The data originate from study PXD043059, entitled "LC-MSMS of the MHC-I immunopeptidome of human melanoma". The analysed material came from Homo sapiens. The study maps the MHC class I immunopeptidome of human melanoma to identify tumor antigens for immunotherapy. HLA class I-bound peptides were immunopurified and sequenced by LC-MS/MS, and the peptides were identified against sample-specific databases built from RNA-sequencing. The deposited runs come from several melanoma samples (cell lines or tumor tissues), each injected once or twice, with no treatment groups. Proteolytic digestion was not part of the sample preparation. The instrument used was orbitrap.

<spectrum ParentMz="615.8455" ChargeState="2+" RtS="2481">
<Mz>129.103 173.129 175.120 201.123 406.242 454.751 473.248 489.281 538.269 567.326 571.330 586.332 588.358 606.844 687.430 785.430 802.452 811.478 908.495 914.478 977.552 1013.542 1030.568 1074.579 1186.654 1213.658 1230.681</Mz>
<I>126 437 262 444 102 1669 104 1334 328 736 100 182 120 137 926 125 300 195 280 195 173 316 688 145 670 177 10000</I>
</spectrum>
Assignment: TVVEDVTVGRR (confident)
Modifications: none
Monoisotopic mass: 1229.6728 Da
Mass error: +3.0 ppm
Intensity explained: 69%
Bonds covered: 5 of 10
Source protein: Zinc finger FYVE domain-containing protein 21 (ZFYVE21, Q9BQ24)
Organism: Homo sapiens
Neutral mass: 1229.676 Da
Peak labels:
* 173.129 = a2
* 175.120 = y1
* 201.123 = b2
* 571.330 = y5-NH3
* 588.358 = y5
* 606.844 = parent-H2O++
* 687.430 = y6
* 785.430 = y7-NH3
* 802.452 = y7
* 914.478 = y8-NH3
* 1013.542 = y9-NH3
* 1030.568 = y9
* 1230.681 = parent